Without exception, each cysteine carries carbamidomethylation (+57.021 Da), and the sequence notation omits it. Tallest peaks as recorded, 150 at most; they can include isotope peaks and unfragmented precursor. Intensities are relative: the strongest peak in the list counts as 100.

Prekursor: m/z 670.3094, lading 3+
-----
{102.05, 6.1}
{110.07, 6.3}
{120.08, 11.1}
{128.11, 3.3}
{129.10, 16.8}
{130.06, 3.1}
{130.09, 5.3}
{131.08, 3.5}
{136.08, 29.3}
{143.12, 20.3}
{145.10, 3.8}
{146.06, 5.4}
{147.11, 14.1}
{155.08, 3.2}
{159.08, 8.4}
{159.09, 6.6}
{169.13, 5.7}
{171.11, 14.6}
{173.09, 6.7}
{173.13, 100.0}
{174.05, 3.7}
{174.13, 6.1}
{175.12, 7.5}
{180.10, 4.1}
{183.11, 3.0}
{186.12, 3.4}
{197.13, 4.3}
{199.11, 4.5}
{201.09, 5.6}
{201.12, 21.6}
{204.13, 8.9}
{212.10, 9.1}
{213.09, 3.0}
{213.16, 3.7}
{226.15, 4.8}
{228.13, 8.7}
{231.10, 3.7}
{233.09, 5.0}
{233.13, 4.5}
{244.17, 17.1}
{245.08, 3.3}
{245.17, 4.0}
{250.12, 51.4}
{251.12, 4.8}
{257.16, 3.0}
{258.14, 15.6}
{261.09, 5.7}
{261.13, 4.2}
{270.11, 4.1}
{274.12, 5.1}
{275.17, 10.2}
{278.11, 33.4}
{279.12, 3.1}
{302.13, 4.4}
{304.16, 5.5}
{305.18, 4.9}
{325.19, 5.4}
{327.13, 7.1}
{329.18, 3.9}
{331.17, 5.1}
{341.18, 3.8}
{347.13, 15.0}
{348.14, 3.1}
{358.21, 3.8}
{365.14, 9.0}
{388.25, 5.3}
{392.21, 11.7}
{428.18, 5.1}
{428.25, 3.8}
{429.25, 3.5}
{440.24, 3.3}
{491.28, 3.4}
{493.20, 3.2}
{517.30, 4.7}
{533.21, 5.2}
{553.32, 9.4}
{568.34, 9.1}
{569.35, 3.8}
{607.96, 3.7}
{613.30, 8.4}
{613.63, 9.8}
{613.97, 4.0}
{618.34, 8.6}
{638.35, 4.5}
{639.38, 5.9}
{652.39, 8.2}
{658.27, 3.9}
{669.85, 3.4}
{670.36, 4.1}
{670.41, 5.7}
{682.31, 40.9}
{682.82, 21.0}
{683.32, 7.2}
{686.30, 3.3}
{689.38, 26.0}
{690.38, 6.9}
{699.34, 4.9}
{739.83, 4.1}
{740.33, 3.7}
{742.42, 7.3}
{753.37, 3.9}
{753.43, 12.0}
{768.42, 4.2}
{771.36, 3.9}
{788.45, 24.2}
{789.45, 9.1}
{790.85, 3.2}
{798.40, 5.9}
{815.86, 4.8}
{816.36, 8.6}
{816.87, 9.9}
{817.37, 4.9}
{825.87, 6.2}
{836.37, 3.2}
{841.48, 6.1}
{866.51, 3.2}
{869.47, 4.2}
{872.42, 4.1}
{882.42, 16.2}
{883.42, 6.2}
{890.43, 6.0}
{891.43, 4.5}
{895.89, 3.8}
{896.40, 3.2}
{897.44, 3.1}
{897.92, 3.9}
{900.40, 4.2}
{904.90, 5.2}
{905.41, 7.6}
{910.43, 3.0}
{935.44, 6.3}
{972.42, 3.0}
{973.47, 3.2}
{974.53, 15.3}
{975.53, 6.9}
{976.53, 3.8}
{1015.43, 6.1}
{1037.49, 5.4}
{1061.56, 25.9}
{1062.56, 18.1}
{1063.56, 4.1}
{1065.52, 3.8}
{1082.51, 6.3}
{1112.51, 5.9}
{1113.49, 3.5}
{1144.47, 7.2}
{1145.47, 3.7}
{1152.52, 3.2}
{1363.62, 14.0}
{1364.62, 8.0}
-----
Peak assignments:
y1 147.11
y2 204.13
y3 305.18
y4 392.21
y5 491.28
y6 638.35
y7 753.37
y8 890.43
y9 1037.49
y10 1152.52
y12 1363.62
y12^2+ 682.31
y13^2+ 739.83
y15^2+ 825.87
y17^2+ 904.90
b2 201.12
b3 258.14
b10 972.42
b13^2+ 686.30
y1-H2O 129.10
y1-NH3 130.09
y2-H2O 186.12
y8-H2O 872.42
y15-H2O^2+ 816.87
y17-H2O^2+ 895.89
b2-H2O 183.11
b4-H2O 341.18
a2 173.13
int DPN 327.13
int TDPN 428.18
immonium H 110.07
immonium F 120.08
a2 isotope 174.13
y12^2+ isotope 682.82
y12^2+ 2nd isotope 683.32
y13^2+ isotope 740.33
y15-H2O^2+ isotope 817.37
y8 isotope 891.43
y17-H2O^2+ isotope 896.40
y12 isotope 1364.62
Candidate: SIGTATDPNDFHDFVSTGK
Confidence: confident
Other possibilities: none found
Elemental formula: C87H129N23O32
Calculated mass: 2007.9174 Da
Mass error: -5.5 ppm
Cleavages seen: 15 of 18
Peptide ends: one end was not made by the enzyme

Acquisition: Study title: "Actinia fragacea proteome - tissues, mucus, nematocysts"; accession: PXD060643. The sample originates from Actinia fragacea. Peptides were produced with trypsin as the protease. The instrument in this experiment was Q Exactive HF.